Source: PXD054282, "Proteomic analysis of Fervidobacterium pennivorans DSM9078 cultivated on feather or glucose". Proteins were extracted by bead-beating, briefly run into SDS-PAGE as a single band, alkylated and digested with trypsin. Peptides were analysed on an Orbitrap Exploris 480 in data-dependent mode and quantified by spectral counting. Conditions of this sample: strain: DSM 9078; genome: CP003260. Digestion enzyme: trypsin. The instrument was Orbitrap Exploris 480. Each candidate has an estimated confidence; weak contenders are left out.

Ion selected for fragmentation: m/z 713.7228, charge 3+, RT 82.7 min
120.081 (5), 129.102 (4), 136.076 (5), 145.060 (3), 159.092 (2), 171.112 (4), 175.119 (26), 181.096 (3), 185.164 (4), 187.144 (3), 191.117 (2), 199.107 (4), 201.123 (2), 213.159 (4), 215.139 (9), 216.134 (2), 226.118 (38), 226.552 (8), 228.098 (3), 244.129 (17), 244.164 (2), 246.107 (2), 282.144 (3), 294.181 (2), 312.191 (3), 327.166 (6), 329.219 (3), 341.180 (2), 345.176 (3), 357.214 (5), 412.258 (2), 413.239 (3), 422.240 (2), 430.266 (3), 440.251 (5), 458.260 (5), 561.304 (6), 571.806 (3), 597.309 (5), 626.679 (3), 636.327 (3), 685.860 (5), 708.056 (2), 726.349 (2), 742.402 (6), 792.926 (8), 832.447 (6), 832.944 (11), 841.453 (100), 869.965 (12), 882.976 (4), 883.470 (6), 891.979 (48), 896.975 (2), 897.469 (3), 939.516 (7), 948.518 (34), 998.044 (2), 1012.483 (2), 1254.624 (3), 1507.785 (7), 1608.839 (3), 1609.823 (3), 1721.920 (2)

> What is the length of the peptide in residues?
It has 19 residues.

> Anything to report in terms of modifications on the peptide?
No, nothing to report.

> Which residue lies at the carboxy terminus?
Arginine (R).

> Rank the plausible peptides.
GSVLTPTLVEIFREHGIDR - 99%

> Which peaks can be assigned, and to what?
y14²⁺ (841.453) | y15²⁺ (891.979) | b3-H2O (226.118) | y16²⁺ (948.518) | y1 (175.119) | b3 (244.129) | y14-NH3²⁺ (832.944) | internal LT (215.139) | y13²⁺ (792.926) | y16-H2O²⁺ (939.516) | y15-NH3²⁺ (883.470) | y12²⁺ (742.402) | y14-H2O²⁺ (832.447) | b5 (458.260) | y11²⁺ (685.860) | y5 (597.309) | Imm-F (120.081) | b5-H2O (440.251) | b4 (357.214) | internal VL (213.159) | internal VL-CO (185.164) | internal TP (199.107) | y15-H2O²⁺ (882.976) | internal GI (171.112) | y9²⁺ (571.806) | internal LT-CO (187.144) | y10²⁺ (636.327) | a5 (430.266) | internal LTPT (413.239) | b2 (145.060) | y10-NH3 (1254.624) | a4 (329.219) | internal TP-H2O (181.096) | internal LTP (312.191) | internal LTP-H2O (294.181) | a3 (216.134) | y17²⁺ (998.044) | y6 (726.349)

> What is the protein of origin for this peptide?
DNA-directed RNA polymerase subunit beta (rpoB, H9UF09), residues 253 to 271.

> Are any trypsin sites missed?
Yes; the enzyme missed 1, after R13.